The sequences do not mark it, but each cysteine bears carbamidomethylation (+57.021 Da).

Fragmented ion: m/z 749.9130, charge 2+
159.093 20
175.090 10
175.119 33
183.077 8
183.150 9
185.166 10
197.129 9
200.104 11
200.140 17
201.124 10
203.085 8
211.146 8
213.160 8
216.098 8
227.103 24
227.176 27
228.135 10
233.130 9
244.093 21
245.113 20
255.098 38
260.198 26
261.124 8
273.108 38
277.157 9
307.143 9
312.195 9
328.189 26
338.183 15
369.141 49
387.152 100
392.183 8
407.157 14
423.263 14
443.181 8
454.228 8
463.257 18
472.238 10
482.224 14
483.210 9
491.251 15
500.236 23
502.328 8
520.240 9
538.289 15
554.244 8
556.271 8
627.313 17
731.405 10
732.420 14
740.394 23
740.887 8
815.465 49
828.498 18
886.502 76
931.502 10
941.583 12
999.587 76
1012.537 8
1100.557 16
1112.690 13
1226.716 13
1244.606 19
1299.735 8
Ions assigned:
175.119  y1 +R
828.498  y8
941.583  y9 +L
1299.735  y12 +ETQ
200.104  b2 +AQ
183.077  b2-NH3
Peptide: AQETQLAEVAAVLR (good, 90%)
Mods: none
Formula: C64H111N19O22
Error: -2.4 ppm
Intensity explained: 8%
Precursor neutral mass: 1497.811 Da
Stretches of unproven order: A1-Q2, E3-Q5, A7-L13

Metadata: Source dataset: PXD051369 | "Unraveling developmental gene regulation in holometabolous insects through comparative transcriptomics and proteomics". This one is from Bombyx mori. Experimental condition: material: whole animal; time: pupa, day 3 post-pupation; stage: pupa. The digest was prepared with trypsin. Tandem mass spectra were obtained on Orbitrap Exploris 480 by means of HCD fragmentation.